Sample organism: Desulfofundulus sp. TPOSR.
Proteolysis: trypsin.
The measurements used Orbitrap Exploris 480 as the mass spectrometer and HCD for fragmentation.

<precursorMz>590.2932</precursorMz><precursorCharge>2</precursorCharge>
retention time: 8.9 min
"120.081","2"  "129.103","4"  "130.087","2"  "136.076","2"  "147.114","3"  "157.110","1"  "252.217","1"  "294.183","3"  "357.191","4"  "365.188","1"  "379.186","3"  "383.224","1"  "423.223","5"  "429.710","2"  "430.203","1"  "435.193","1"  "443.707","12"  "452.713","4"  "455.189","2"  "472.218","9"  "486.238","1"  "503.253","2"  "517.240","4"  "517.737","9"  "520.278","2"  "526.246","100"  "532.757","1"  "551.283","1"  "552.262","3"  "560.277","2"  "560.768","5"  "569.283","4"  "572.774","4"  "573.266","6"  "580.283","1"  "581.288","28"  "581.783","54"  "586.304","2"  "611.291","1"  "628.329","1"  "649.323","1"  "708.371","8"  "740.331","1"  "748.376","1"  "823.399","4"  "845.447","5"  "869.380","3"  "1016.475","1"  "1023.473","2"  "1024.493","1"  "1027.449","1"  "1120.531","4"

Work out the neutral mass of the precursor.
1178.572 Da, the result of (m/z minus 1.00728) times 2.

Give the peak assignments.
mz,ion
147.11,y1
294.18,y2
423.22,y3
708.37,y5
823.40,y6
1023.47,y8
357.19,b3
472.22,b4
379.19,b6(2+)
443.71,b7(2+)
517.24,b8(2+)
129.10,y1-H2O
130.09,y1-NH3
455.19,b4-NH3
611.29,b5-NH3
740.33,b6-NH3
869.38,b7-NH3
435.19,b7-NH3(2+)
581.29,p-H2O(2+)
581.78,p-NH3(2+)
120.08,Imm-F

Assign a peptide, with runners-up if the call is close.
1. RAEDREEFK	almost certain

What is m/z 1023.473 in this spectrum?
The ion y8 accounts for m/z 1023.473: the last 8 residues (AEDREEFK), charge 1+.

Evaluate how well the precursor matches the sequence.
m/z (calc) = 590.2913; error = +3.3 ppm.